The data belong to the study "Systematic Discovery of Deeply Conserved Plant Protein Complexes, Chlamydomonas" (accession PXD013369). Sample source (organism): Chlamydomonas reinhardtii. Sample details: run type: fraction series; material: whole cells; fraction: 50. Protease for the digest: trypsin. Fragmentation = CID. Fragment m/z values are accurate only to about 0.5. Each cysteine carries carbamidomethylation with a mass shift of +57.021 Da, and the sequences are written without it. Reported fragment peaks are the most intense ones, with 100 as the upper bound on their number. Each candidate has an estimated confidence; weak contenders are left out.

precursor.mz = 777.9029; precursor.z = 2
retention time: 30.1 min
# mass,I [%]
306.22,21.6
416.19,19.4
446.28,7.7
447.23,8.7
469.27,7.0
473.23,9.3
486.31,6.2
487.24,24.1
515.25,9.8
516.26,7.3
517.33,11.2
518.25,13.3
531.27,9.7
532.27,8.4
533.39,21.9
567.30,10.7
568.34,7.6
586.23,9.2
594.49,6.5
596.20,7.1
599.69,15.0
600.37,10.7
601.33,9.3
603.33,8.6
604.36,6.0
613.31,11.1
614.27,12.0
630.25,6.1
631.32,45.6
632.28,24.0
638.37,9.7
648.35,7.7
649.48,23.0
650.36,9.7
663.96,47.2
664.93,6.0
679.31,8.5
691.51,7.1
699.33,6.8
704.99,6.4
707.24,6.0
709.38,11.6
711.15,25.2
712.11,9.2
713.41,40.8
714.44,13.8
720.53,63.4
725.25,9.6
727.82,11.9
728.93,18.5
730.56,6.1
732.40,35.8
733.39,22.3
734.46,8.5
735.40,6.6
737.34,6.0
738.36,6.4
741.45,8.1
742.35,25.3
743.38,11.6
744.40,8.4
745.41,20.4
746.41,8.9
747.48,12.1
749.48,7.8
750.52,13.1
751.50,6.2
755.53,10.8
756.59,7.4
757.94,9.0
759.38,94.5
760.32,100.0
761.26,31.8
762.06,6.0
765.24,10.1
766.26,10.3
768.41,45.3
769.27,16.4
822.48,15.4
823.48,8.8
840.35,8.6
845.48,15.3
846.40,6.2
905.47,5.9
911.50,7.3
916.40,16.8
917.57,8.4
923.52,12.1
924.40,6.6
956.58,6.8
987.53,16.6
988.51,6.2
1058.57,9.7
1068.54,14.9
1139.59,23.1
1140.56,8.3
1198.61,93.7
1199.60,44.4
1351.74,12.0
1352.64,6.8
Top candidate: DIKPNNCLIAPDGK
Match confidence: 99%
Mods: only the fixed ones
Molecular formula: C66H111N19O22S
Theoretical neutral mass: 1553.7872 Da
Precursor error: +2.6 ppm
Intensity explained: 31%
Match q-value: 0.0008
Species: Chlamydomonas reinhardtii
Peaks accounted for: 416.19 y4; 469.27 y5-H2O; 487.24 y5; 568.34 b5; 600.37 y6; 663.96 y12++; 713.41 y7; 714.44 y7 13C; 720.53 y13++; 768.41 prec-H2O++; 987.53 y9; 988.51 y9 13C; 1068.54 b9; 1139.59 b10; 1140.56 b10 13C; 1198.61 y11; 1199.60 y11 13C; 1351.74 b12; 1352.64 b12 13C